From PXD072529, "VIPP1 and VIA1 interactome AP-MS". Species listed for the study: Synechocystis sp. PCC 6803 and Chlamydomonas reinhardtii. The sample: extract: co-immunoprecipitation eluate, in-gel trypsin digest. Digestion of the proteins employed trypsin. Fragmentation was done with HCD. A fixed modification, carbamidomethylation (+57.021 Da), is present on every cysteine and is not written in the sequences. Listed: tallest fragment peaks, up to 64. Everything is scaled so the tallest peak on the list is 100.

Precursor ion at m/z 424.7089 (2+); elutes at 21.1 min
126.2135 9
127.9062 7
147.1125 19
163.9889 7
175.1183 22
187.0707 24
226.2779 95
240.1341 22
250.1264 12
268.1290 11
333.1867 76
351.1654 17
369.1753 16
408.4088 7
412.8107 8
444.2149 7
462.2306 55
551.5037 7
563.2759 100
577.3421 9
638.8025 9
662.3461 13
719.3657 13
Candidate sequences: {"EGVTEGTR": 0.99}
Mods: none | Elemental formula: C33H57N11O15 | Theoretical neutral mass: 847.4036 Da | Precursor mass error: -0.4 ppm | Share of listed intensity explained: 60% | Cleavages seen: 6 of 7 | Species: Chlamydomonas reinhardtii | Neutral mass: 847.403 Da | Residues the ladder does not order: G6-T7
What each peak is: 175.1183 (y1), 333.1867 (y3), 462.2306 (y4), 563.2759 (y5), 662.3461 (y6), 719.3657 (y7), 187.0707 (b2), 444.2149 (y4-18), 268.1290 (b3-18), 369.1753 (b4-18)